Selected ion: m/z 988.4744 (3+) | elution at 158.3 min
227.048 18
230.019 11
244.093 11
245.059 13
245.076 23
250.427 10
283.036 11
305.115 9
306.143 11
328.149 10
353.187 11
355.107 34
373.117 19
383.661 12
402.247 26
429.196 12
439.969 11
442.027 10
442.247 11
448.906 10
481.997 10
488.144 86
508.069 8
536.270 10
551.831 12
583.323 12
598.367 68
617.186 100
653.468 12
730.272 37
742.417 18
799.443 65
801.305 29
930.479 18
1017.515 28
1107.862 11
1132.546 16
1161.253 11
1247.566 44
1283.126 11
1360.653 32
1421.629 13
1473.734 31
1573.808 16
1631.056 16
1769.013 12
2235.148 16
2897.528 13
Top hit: C[Pyro-carbamidomethyl]TQDELAASAFLTVLLDDSMGGSPVQVR, moderate, 75%
Interpreted peaks: 402.247 -> y3, 598.367 -> y5, 742.417 -> y7, 799.443 -> y8, 930.479 -> y9, 1017.515 -> y10, 1132.546 -> y11, 1247.566 -> y12, 1360.653 -> y13, 1473.734 -> y14, 245.059 -> b2, 373.117 -> b3, 488.144 -> b4, 617.186 -> b5, 730.272 -> b6, 801.305 -> b7, 227.048 -> b2-H2O, 355.107 -> b3-H2O, 244.093 -> int(QD), 245.076 -> int(DE), 306.143 -> int(SAF), 429.196 -> int(DELA)

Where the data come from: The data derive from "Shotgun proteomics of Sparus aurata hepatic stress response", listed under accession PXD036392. Sample: Sparus aurata. Experimental condition: material: liver; trial: net handling; time: 45 days. The peptides result from digestion with trypsin. The data come from Q Exactive.